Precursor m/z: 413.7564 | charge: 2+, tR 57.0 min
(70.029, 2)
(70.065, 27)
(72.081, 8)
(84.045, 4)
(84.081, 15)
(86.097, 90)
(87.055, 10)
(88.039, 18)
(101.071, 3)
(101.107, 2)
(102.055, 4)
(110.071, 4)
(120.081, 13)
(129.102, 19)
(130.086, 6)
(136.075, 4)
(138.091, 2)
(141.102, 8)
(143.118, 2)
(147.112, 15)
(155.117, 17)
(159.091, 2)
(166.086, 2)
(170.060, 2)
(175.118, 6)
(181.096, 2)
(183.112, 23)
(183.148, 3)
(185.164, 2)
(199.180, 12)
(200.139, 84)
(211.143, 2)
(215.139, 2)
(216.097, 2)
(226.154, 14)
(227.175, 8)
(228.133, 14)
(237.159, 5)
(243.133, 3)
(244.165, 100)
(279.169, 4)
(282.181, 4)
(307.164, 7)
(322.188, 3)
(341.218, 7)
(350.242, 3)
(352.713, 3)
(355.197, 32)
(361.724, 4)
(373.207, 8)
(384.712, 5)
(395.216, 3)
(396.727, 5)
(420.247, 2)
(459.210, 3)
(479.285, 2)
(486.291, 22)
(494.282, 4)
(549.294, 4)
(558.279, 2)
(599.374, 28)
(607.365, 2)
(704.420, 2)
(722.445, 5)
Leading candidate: NLLIEPK
Posterior probability: 0.98
Calculated monoisotopic mass: 825.4960 Da
Share of listed intensity explained: 72%
Bonds covered: 5 of 6
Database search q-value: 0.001
Source protein: GST (MEDL_23377, A0A8S3RSB2)
Order not fixed by the main ion series: N1-L2
Annotated peaks: imm P 70.065, imm E-H2O 84.045, imm K-NH3 84.081, imm L/I 86.097, a1 87.055, imm K 101.107, imm E 102.055, y1-H2O 129.102, y1-NH3 130.086, y1 147.112, internal LL-CO 199.180, a2 200.139, internal IE-CO 215.139, y2-H2O 226.154, internal LL 227.175, b2 228.133, internal IE 243.133, y2 244.165, b3 341.218, y3-H2O 355.197, y3 373.207, y4 486.291, y5 599.374

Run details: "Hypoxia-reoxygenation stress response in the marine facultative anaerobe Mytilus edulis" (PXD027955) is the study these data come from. The origin of the sample is Mytilus edulis. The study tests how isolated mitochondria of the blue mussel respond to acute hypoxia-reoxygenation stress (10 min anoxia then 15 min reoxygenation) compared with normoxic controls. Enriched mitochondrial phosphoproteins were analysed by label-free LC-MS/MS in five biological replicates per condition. The sample: material: digestive gland mitochondria; extract: phosphoprotein enrichment; treatment: normoxic control. The proteins underwent trypsin digestion. Instrument: Q Exactive.